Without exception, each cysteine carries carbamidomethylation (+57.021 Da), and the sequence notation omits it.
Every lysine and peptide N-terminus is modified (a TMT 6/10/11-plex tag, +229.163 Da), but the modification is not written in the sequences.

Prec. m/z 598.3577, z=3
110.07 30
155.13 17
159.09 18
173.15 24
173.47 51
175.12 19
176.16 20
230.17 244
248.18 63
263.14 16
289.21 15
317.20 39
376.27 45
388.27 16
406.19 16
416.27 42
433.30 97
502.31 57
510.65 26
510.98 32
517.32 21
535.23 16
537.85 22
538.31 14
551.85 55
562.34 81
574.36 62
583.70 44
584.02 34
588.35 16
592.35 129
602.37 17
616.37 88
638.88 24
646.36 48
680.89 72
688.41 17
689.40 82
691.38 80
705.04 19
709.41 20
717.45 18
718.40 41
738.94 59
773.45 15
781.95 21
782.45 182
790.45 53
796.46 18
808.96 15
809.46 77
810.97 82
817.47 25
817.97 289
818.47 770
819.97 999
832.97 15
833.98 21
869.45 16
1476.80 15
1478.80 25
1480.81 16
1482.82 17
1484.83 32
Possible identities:
#1 SVTEKVEEGK | almost certain, 99%
Mods: only the fixed ones | Chemical formula: C70[13C]12H140N15[15N]3O25 | Calculated monoisotopic mass: 1792.0551 Da | Explained intensity: 31% | Cleavages seen: 9 of 9 | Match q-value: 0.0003 | Source protein: Uncharacterized protein (CTHT_0025970, G0S697) | Order taken from the database: none
Identified fragments:
230.17 whole tag
289.21 a1
317.20 b1
376.27 y1
388.27 a2
416.27 b2
433.30 y2
502.31 b5^2
517.32 b3
551.85 b6^2
562.34 y3
574.36 y6^2
588.35 int TEK
592.35 parent-H2O^3
616.37 b7^2
638.88 y7^2
646.36 b4
680.89 b8^2
689.40 y8^2
691.38 y4
738.94 y9^2
790.45 y5

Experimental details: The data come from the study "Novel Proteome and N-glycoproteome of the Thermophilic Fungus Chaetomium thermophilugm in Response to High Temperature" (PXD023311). The sample is from Thermochaetoides thermophila. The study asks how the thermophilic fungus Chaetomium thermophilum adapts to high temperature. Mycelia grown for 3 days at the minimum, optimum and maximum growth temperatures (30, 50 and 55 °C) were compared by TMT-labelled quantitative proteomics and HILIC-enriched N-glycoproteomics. The sample: strain: CGMCC 3.17990; material: mycelium; medium: CCM medium; time: 3 days growth; temperature: 30, 50 and 55 °C mixed in one TMT set; fraction: 12. Protein cleavage by trypsin. The measurements used Q Exactive Plus as the mass spectrometer and HCD for fragmentation.